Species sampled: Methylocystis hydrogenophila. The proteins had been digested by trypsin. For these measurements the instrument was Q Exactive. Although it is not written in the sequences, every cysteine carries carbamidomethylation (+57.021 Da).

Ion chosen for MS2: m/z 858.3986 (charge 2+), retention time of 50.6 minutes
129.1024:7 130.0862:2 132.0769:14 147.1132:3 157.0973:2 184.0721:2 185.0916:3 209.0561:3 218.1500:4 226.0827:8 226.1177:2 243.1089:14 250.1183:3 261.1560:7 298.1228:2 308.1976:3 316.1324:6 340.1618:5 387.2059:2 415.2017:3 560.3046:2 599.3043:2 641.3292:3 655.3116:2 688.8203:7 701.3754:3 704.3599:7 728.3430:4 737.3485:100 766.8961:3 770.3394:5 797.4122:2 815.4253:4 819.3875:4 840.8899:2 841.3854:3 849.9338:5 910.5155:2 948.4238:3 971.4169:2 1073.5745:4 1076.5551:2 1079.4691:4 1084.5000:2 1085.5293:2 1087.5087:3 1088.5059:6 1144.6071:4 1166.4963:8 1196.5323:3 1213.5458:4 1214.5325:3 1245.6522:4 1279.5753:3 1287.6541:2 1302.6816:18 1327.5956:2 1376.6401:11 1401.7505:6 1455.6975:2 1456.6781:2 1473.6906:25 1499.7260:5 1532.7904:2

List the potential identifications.
- NQPPLSMEDGSGLENK 99%

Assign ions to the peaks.
129.1024 y1-H2O
130.0862 y1-NH3
147.1132 y1
226.0827 b2-NH3
226.1177 internal QP
243.1089 b2
261.1560 y2
308.1976 internal PPL
340.1618 b3
560.3046 y5
655.3116 internal PPLSME
688.8203 y13²⁺
704.3599 y7
728.3430 y14-H2O²⁺
737.3485 y14²⁺
819.3875 y8
948.4238 y9
1079.4691 y10
1166.4963 y11
1279.5753 y12
1376.6401 y13
1456.6781 y14-NH3
1473.6906 y14